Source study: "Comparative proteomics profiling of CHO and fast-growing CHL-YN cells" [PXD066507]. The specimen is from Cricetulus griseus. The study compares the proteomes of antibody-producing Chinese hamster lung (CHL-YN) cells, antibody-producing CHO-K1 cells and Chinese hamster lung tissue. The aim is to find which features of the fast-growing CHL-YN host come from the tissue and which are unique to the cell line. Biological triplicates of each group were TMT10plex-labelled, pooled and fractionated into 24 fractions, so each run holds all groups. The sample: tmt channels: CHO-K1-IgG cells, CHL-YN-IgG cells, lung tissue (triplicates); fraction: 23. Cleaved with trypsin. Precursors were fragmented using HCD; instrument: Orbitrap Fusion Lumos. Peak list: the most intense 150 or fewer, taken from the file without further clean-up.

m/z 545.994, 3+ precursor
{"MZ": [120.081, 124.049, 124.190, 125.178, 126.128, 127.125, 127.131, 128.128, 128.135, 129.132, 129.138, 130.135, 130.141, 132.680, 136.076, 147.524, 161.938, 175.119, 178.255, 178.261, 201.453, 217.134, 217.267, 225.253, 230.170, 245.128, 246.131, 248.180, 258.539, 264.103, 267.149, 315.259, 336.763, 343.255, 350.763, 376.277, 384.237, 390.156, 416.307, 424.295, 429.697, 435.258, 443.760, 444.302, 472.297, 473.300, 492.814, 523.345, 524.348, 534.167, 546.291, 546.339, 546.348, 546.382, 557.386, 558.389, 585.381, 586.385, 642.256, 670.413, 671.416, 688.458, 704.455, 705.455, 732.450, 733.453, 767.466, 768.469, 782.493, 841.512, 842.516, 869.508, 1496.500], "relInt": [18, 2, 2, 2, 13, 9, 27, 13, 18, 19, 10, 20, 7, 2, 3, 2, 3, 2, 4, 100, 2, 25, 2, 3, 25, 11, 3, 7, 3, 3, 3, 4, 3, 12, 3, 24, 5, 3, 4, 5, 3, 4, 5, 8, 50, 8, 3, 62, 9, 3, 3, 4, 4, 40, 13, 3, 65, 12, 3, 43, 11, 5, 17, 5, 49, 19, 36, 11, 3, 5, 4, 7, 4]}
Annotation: 376.277 -> y1 +K(tmt), 523.345 -> y2 +F, 670.413 -> y3 +F, 767.466 -> y4 +P, 384.237 -> y4^2+, 343.255 -> b1 +(tmt)-L, 472.297 -> b2 +E, 585.381 -> b3 +I, 732.450 -> b4 +F, 869.508 -> b5 +H, 435.258 -> b5^2+, 315.259 -> a1, 444.302 -> a2, 557.386 -> a3, 704.455 -> a4, 841.512 -> a5, 217.134 -> int PF-CO, 245.128 -> int PF, 120.081 -> Imm-F, 230.170 -> tag ion, 126.128 -> tag reporter, 127.125 -> tag reporter, 127.131 -> tag reporter, 128.128 -> tag reporter, 128.135 -> tag reporter, 129.132 -> tag reporter, 129.138 -> tag reporter, 130.135 -> tag reporter, 130.141 -> tag reporter, 246.131 -> int PF isotope, 473.300 -> b2 isotope, 524.348 -> y2 isotope, 558.389 -> a3 isotope, 586.385 -> b3 isotope, 671.416 -> y3 isotope, 705.455 -> a4 isotope, 733.453 -> b4 isotope, 768.469 -> y4 isotope, 842.516 -> a5 isotope
Match: (tmt)-LEIFHPFFK(tmt)
Estimated probability: 99%
Modified residues: a TMT 6/10/11-plex tag on the N-terminus and a TMT 6/10/11-plex tag on K9; Matched intensity: 74%; Order not shown by the fragments: none